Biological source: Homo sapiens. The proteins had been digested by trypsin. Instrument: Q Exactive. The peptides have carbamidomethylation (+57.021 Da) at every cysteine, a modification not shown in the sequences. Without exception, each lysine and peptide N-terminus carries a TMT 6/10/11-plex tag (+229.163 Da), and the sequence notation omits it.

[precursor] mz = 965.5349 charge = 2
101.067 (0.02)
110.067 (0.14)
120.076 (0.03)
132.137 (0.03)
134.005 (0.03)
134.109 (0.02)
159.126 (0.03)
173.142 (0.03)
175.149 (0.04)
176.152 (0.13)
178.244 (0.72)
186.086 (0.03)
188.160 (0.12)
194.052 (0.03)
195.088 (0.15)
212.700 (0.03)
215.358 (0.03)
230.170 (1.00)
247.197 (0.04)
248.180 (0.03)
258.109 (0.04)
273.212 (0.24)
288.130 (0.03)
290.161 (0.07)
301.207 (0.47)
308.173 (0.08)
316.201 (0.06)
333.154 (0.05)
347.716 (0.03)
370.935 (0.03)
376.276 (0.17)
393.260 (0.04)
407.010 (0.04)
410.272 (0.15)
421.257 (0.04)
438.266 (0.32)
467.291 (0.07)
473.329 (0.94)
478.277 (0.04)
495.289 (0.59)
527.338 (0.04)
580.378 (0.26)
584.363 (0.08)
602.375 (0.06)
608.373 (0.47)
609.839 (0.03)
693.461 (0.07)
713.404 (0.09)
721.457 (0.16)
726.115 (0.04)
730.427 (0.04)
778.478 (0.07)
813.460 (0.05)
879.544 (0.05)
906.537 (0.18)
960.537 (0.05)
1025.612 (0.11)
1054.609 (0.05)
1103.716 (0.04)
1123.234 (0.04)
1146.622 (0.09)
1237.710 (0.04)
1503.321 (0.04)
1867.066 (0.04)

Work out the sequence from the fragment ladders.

For the precursor at m/z 965.5349 in charge state 2+, the neutral mass is 1929.055 Da.

y ladder from the C-terminus, baseline water + proton = 19.018:
y1 376.276: +357.258 = K(+229.16)
y2 473.329: +97.053 = P
y3 602.375: +129.046 = E
y4 730.427: +128.052 = Q
Gap from the last y ion to MH+: 1199.64 = an unread stretch

b ladder (N-terminus first), start = proton (1.007):
b1 301.207: +300.200 = A with the terminal +229.16
b2 438.266: +137.059 = H
b3 495.289: +57.023 = G
b4 608.373: +113.084 = L/I
b5 721.457: +113.084 = L/I
b6 778.478: +57.021 = G
b7 906.537: +128.059 = Q

Given the precursor mass, the b ion at 906.537 and the y ion at 730.427 break bonds that are 294.11 apart: perhaps F + M(+15.99), or M + Y (order unknown)

These steps get as far as AHGLLGQ(294.11 Da)QEPK, leaving the gaps open. L is written for L/I.

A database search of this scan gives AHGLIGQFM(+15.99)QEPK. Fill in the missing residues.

The gap of 294.11 is FM(+15.99), calculated 294.104.
Calculated mass 1929.055 Da; observed 1929.055 Da.

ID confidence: 99%
Labelled peaks: GQ internal at 186.086; HG internal at 195.088; tag ion at 230.170; QE internal at 258.109; a1 at 273.212; b1 at 301.207; HGL internal at 308.173; GQF internal at 333.154; y1 at 376.276; a2 at 410.272; HGLI internal at 421.257; b2 at 438.266; a3 at 467.291; y2 at 473.329; b3 at 495.289; a4 at 580.378; y3-18 at 584.363; y3 at 602.375; b4 at 608.373; a5 at 693.461; y4-17 at 713.404; b5 at 721.457; y4 at 730.427; b6 at 778.478; b7 at 906.537; y6-64 at 960.537